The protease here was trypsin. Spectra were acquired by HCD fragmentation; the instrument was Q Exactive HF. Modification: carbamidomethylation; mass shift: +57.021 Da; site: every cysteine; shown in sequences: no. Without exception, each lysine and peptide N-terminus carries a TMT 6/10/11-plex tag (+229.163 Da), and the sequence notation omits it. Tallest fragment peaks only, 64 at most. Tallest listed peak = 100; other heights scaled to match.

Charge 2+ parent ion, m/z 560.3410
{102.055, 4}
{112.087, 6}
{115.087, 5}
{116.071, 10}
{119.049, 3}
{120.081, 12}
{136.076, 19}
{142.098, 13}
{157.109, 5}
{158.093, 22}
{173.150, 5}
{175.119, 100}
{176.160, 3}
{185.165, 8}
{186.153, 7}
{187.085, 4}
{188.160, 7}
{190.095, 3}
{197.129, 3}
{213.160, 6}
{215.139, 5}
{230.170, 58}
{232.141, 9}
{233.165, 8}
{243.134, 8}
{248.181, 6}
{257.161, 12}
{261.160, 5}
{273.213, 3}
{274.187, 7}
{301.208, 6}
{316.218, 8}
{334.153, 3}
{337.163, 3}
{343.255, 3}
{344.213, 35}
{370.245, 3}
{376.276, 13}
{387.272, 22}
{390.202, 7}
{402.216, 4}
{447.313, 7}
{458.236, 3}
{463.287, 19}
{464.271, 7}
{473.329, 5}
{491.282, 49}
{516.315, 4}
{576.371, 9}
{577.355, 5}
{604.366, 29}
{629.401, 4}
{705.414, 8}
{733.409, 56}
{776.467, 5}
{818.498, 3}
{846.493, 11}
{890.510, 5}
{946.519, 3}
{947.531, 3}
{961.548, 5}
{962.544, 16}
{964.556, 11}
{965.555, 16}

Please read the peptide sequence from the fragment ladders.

A neutral mass of 1118.667 Da follows from the precursor at m/z 560.3410 with charge 2+.

Reading the y ions from the C-terminus, with water plus a proton (19.018) as the start:
y1 175.119: +156.101 = R
y2 274.187: +99.068 = V
y3 387.272: +113.085 = L/I
y4 516.315: +129.043 = E
y5 629.401: +113.086 = L/I
y6 776.467: +147.066 = F
Last y -> MH+ (whole peptide): 343.21 = N with the terminal +229.16

The b ions, taken from the N-terminus, build up from a proton (1.007):
b1 344.213: +343.206 = N with the terminal +229.16
b2 491.282: +147.069 = F
b3 604.366: +113.084 = L/I
b4 733.409: +129.043 = E
b5 846.493: +113.084 = L/I
From the last b ion up to MH+ less water: 255.17 = possibly R + V (order not shown)

The matching peptide is NFIEIVR; 1118.665 Da is its calculated mass. Note that the steps do not separate L from I.

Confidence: 99%
Assigned peaks:
102.055 imm E
112.087 imm R-NH3
120.081 imm F
157.109 y1-H2O
158.093 y1-NH3
175.119 y1
185.165 int(IV-CO)
213.160 int(IV)
215.139 int(IE-CO)
230.170 cleaved tag
233.165 int(FI-CO)
243.134 int(IE)
257.161 y2-NH3
261.160 int(FI)
274.187 y2
316.218 a1
344.213 b1
370.245 y3-NH3
387.272 y3
390.202 int(FIE)
463.287 a2
491.282 b2
516.315 y4
576.371 a3
604.366 b3
629.401 y5
705.414 a4
733.409 b4
776.467 y6
818.498 a5
846.493 b5